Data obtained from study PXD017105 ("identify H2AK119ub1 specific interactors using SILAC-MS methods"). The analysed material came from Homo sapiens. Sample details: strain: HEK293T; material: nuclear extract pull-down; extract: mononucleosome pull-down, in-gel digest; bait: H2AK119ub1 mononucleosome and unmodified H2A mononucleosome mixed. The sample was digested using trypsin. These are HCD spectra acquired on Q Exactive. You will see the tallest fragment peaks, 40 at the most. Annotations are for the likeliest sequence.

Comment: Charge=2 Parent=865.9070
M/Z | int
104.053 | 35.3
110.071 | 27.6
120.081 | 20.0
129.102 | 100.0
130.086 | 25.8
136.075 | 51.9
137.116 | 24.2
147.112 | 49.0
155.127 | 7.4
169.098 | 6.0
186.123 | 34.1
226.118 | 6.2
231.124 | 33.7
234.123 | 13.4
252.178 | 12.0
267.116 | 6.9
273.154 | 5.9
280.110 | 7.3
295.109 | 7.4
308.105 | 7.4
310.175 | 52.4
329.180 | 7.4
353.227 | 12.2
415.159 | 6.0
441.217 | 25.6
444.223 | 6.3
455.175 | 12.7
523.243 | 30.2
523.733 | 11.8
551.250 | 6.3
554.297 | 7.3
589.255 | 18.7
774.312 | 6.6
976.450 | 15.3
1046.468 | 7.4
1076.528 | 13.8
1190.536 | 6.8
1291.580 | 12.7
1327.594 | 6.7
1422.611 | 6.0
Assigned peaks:
  147.112 y1
  310.175 y2
  441.217 y3
  554.297 y4
  976.450 y8
  1190.536 y10
  1327.594 y11
  1046.468 b10
  523.733 b10^2+
  589.255 b11^2+
  129.102 y1-18
  130.086 y1-17
  523.243 b5-18
  186.123 internal GK
  267.116 internal YM-28
  273.154 internal SGK
  295.109 internal YM
  104.053 immonium M
  110.071 immonium H
  136.075 immonium Y
Suggested sequence: MSGKHDVGAYMLMYK (confidence 99%)
Molecular formula: C76H119N19O21S3 | Calculated mass: 1729.7990 Da | Precursor error: +0.3 ppm | Explained intensity: 70% | Cleavages seen: 8 of 14 | Taxon: Homo sapiens | Neutral mass: 1729.799 Da